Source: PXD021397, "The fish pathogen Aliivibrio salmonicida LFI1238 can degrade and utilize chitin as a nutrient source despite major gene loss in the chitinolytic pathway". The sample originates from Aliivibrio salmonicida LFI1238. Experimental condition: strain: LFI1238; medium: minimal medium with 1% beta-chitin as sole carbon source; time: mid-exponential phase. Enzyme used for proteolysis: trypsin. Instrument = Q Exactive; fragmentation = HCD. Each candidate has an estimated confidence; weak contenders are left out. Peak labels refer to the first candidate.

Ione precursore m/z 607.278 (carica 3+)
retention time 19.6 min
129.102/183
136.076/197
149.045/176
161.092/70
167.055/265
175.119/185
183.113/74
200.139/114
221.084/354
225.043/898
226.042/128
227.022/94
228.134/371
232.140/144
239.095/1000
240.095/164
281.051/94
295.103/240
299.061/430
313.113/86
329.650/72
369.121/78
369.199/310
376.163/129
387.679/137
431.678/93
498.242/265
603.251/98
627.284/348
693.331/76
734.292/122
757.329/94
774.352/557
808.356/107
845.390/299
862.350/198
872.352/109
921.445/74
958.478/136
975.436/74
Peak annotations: 175.119 y1 +R | 232.140 y2 +G | 369.199 y3 +H | 498.242 y4 +E | 627.284 y5 +E | 774.352 y6 +F | 387.679 y6^2 | 845.390 y7 +A | 958.478 y8 +L | 603.251 b5 | 734.292 b6 +M | 862.350 b7 +Q | 431.678 b7^2 | 975.436 b8 +L | 757.329 y6-NH3 | 161.092 a2 | 136.076 imm Y
Rank 1: TSYHNMQLAFEEHGR, 0.99
Formula: C78H114N24O25S; Monoisotopic mass: 1818.8108 Da